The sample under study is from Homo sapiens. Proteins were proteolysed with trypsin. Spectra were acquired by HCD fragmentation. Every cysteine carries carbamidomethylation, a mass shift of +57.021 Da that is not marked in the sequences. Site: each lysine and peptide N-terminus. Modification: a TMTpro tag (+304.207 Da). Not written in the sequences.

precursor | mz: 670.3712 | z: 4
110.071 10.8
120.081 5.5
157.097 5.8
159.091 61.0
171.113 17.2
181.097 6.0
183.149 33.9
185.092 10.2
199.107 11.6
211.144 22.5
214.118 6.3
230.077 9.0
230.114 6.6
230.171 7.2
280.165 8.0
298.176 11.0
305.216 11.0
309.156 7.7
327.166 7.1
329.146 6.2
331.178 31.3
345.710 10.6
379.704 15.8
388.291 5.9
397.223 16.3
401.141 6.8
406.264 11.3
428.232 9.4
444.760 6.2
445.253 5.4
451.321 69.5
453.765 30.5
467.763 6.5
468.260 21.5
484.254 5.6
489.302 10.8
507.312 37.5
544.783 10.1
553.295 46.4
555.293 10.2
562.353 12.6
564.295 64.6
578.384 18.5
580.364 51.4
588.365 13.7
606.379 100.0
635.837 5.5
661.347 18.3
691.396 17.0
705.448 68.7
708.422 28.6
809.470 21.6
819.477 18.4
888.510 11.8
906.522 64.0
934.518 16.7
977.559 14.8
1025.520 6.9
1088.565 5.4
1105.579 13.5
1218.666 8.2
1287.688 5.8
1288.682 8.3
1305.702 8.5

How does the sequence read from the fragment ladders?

Neutral mass 2677.456 Da (precursor m/z 670.3712, 4+).

The y ions, taken from the C-terminus, build up from water plus a proton (19.018):
y1 451.321: +432.303 = K(+304.21)
y2 580.364: +129.043 = E
y3 708.422: +128.058 = Q
y4 809.470: +101.048 = T
y5 906.522: +97.052 = P
y6 977.559: +71.037 = A
Last y ion to whole peptide (MH+): 1700.90 = a stretch of undetermined residues

b series, reading in from the N-terminus, initial value a proton (1.007):
b1 406.264: +405.257 = T with the terminal +304.21
b2 507.312: +101.048 = T
b3 606.379: +99.067 = V
b4 705.448: +99.069 = V
b6 934.518: +229.070 = a gap, perhaps D + N
b8 1105.579: +171.061 = a gap, perhaps G + N
b9 1218.666: +113.087 = L/I
b10 1305.702: +87.036 = S

Joining the ladders at b 1305.702 and y 977.559: 396.21 = a stretch of undetermined residues

Result: TTVV{229.070}{171.061}LS{396.21}APTQEK, incomplete where a mass is shown. L stands for leucine or isoleucine, which have the same mass.

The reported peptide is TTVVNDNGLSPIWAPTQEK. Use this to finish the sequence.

229.070 Da is ND, whose residues add up to 229.070.
171.061 Da is NG, whose residues add up to 171.064.
396.21 Da is PIW, whose residues add up to 396.216.
Its calculated mass is 2677.457 Da, and the precursor gives 2677.456.

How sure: 99%
Ions assigned:
m/z 606.379: b3
m/z 451.321: y1
m/z 705.448: b4
m/z 906.522: y5
m/z 159.091: immonium W
m/z 580.364: y2
m/z 507.312: b2
m/z 183.149: internal PI-CO
m/z 453.765: y5^2
m/z 708.422: y3
m/z 211.144: internal PI
m/z 809.470: y4
m/z 468.260: internal PIWA
m/z 578.384: a3
m/z 171.113: internal GL
m/z 691.396: y3-NH3
m/z 934.518: b6
m/z 397.223: internal PIW
m/z 977.559: y6
m/z 588.365: b3-H2O
m/z 1105.579: b8
m/z 562.353: y2-H2O
m/z 888.510: y5-H2O
m/z 199.107: internal PT
m/z 406.264: b1
m/z 298.176: internal LSP
m/z 305.216: tag ion
m/z 489.302: b2-H2O
m/z 345.710: y3-H2O^2
m/z 185.092: internal SP
m/z 230.077: internal ND
m/z 1305.702: b10
m/z 1288.682: b10-NH3
m/z 1218.666: b9
m/z 280.165: internal LSP-H2O
m/z 309.156: internal PTQ-H2O
m/z 327.166: internal PTQ
m/z 401.141: internal NDNG
m/z 230.114: internal TQ
m/z 214.118: internal VN
m/z 329.146: internal VND
m/z 444.760: y5-H2O^2
m/z 181.097: internal PT-H2O
m/z 1287.688: b10-H2O
m/z 157.097: internal SP-CO
m/z 484.254: internal SPIW
m/z 445.253: y5-NH3^2
m/z 1088.565: b8-NH3